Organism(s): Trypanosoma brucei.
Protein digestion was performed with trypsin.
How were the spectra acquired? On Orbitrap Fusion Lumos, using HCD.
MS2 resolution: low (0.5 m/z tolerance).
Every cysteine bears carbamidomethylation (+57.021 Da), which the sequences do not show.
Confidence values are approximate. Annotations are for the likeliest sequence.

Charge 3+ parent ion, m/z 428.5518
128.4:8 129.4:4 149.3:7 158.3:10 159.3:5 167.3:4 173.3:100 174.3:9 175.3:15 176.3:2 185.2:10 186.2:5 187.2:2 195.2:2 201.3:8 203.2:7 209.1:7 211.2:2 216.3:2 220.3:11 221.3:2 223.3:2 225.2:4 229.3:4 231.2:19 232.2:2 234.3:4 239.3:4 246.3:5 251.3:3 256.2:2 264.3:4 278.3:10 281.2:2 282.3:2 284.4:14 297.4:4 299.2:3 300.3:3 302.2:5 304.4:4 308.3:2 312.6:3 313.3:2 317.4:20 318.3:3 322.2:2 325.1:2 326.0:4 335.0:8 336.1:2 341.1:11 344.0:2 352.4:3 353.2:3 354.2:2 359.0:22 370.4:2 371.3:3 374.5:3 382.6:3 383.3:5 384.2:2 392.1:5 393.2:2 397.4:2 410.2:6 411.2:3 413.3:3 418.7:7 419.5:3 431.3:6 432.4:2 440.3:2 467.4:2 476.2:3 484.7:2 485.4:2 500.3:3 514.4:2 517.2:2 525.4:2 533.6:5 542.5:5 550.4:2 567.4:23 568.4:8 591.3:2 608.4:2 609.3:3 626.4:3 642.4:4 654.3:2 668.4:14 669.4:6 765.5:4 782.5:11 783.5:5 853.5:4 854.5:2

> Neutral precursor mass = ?
The value is 1282.634 Da, the product of (m/z − 1.00728) and 3.

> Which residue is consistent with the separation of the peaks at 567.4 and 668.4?
The step is 101.0; threonine (T) has residue mass 101.0 and matches it.

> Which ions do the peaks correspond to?
175.3  y1 +R
246.3  y2 +A
317.4  y3 +A
567.4  y5 +HL
284.4  y5(2+)
668.4  y6 +T
335.0  y6(2+)
782.5  y7 +N
201.3  b2 +SI
431.3  b4 +DD
158.3  y1-17
173.3  a2
432.4  b4 13C
568.4  y5 13C
669.4  y6 13C
783.5  y7 13C

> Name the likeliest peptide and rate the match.
1. SIDDANTHLAAR: high

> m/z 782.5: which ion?
What appears at m/z 782.5 is y7, namely the last 7 residues (NTHLAAR), charge 1+.

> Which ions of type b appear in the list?
b2 and b4.